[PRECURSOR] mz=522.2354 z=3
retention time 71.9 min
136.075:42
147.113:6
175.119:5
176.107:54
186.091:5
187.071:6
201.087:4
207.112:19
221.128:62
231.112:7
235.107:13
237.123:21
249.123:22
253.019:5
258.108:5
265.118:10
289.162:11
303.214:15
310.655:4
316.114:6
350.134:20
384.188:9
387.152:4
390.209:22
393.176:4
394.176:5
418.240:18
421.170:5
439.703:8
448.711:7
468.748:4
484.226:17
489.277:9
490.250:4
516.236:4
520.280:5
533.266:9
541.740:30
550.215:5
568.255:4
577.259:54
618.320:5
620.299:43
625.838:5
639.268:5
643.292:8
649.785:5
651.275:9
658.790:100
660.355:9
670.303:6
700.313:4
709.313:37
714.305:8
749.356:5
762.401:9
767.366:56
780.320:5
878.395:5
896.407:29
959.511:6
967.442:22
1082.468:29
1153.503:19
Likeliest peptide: FTYADAEFSDDRK [very strong]
Calculated mass: 1563.6842 Da | Mass error: +0.1 ppm | Cleavages seen: 12 of 12 | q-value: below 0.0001 | Protein's organism: [Clostridium] asparagiforme | Residues whose order the peaks leave open: none
Fragment assignments: 147.11 y1, 303.21 y2, 418.24 y3, 533.27 y4, 620.30 y5, 310.66 y5++, 767.37 y6, 384.19 y6++, 896.41 y7, 448.71 y7++, 967.44 y8, 484.23 y8++, 1082.47 y9, 541.74 y9++, 1153.50 y10, 577.26 y10++, 658.79 y11++, 709.31 y12++, 249.12 b2, 749.36 y6-H2O, 878.40 y7-H2O, 439.70 y7-H2O++, 568.26 y10-H2O++, 649.79 y11-H2O++, 700.31 y12-H2O++, 231.11 b2-H2O, 394.18 b3-H2O, 651.28 b6-H2O, 780.32 b7-H2O, 221.13 a2, 516.24 p-H2O+++, 187.07 internal-AD, 201.09 internal-AE, 207.11 internal-YA-CO, 235.11 internal-YA, 237.12 internal-TY-CO, 258.11 internal-ADA, 265.12 internal-TY, 316.11 internal-DAE, 350.13 internal-YAD, 387.15 internal-ADAE, 421.17 internal-YADA, 136.08 immonium Y

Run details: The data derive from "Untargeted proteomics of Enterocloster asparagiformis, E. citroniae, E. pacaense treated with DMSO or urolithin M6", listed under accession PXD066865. Sample details: material: cell lysate; treatment: vehicle (DMSO); time: 4 h. Protease used: trypsin. The peptides were measured on Orbitrap Fusion.